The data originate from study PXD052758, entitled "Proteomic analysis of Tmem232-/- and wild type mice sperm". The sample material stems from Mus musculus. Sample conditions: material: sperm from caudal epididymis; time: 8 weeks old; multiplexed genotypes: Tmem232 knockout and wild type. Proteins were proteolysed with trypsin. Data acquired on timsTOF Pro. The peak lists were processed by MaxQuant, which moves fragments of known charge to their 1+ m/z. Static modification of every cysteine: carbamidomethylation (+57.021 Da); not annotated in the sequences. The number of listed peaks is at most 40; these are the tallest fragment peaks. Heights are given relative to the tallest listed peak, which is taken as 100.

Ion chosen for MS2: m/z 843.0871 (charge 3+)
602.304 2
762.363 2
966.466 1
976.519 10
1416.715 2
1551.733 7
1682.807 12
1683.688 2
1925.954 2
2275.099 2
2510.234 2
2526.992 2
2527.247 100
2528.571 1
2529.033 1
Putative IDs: {"GPVGPHGPP[Oxidation]GKDGTSGHP[Oxidation]GPIGPPGP[Oxidation]R": 0.20, "GPVGPHGP[Oxidation]PGKDGTSGHP[Oxidation]GPIGPP[Oxidation]GPR": 0.20}
Too few site-determining ions to place the modification firmly.
Measured neutral mass: 2526.239 Da
Peaks accounted for (best match): 976.519 is y10; 1925.954 is y20; 602.304 is b7; 1551.733 is b17; 966.466 is b21(2+); 2527.247 is prec